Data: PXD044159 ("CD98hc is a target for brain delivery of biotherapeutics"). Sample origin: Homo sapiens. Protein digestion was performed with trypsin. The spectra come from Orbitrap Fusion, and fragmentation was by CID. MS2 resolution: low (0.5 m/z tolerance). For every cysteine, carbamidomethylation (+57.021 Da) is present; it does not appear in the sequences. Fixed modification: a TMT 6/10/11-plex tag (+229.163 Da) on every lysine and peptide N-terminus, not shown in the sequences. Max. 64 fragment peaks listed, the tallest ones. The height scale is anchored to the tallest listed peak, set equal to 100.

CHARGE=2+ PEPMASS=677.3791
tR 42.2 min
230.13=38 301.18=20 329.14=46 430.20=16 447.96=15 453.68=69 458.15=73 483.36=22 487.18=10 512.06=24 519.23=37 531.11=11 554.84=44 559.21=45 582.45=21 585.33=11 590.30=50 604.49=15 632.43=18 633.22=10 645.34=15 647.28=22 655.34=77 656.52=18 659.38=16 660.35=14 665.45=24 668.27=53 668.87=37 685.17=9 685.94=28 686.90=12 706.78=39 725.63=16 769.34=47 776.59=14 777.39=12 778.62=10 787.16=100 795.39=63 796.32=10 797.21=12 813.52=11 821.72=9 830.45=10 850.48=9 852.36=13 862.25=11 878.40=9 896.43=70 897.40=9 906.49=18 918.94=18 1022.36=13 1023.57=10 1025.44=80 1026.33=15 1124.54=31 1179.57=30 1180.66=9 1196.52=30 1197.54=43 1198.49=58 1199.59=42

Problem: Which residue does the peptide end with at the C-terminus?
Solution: Arginine (R).

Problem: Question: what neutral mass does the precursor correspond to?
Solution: With 1.00728 as the proton mass, (m/z − 1.00728) × 2 = 1352.744 Da.

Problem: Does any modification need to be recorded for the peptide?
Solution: Nope.

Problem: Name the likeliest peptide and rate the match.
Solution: VETPLHMAAR (99%)

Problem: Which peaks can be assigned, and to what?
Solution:
301.18  a(1)
329.14  b(1)
430.20  a(2)
453.68  b(6)++
458.15  b(2)
519.23  b(7)++
554.84  b(8)++
559.21  b(3)
585.33  y(5)
590.30  b(9)++
668.27  parent-H2O++
769.34  b(5)
795.39  y(7)
796.32  y(7) M+1
878.40  y(8)-H2O or a(6)
896.43  y(8)
897.40  y(8) M+1
906.49  b(6)
1025.44  y(9)
1026.33  y(9) M+1
1179.57  b(9)
1180.66  b(9) M+1

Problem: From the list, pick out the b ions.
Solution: b1, b2, b3, b5, b6, b7, b8 and b9.

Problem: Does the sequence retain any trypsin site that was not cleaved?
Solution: Zero missed sites.

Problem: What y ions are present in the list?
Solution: y5, y7, y8 and y9.

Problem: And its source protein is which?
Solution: Ankyrin-1 (ANK1, P16157), residues 437 to 446.